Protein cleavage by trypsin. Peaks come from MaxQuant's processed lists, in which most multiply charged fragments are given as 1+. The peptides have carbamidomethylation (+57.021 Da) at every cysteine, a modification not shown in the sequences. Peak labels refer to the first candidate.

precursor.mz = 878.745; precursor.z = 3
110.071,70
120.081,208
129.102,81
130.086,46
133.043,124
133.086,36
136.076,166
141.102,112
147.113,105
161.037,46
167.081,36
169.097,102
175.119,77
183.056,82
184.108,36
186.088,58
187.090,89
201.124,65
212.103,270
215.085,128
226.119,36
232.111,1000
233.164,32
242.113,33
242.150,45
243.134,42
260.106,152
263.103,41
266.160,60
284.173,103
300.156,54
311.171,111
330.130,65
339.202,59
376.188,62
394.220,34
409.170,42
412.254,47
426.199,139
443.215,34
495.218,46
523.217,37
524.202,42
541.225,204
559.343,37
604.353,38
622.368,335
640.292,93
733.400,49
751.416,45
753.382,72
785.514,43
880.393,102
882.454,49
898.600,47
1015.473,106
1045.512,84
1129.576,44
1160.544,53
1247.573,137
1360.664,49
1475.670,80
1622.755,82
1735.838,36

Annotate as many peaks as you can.
H immonium 110.071 | F immonium 120.081 | y1-18 129.102 | y1-17 130.086 | a1 133.043 | Y immonium 136.076 | y1 147.113 | internal PN-28 184.108 | internal IS 201.124 | internal PN 212.103 | a2 232.111 | internal LQ 242.150 | b2 260.106 | internal FD 263.103 | y2-18 266.160 | y2 284.173 | internal VPN 311.171 | internal VDD 330.130 | internal PLQ 339.202 | internal LFD 376.188 | y3-18 394.220 | internal PNVD 426.199 | internal DDVL 443.215 | internal PNVDD 541.225 | y5 622.368 | internal PNVDDV 640.292 | y6-18 733.400 | y6 751.416 | y7 882.454 | y8 1045.512 | y9 1160.544 | y10 1247.573 | y11 1360.664 | y12 1475.670 | y13 1622.755 | y14 1735.838

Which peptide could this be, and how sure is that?
1. CVPNVDDVLFDISDYMEPLQHK (confidence 99%)

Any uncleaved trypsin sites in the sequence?
Missed cleavages: none.

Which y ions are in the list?
y1, y2, y5, y6, y7, y8, y9, y10, y11, y12, y13 and y14.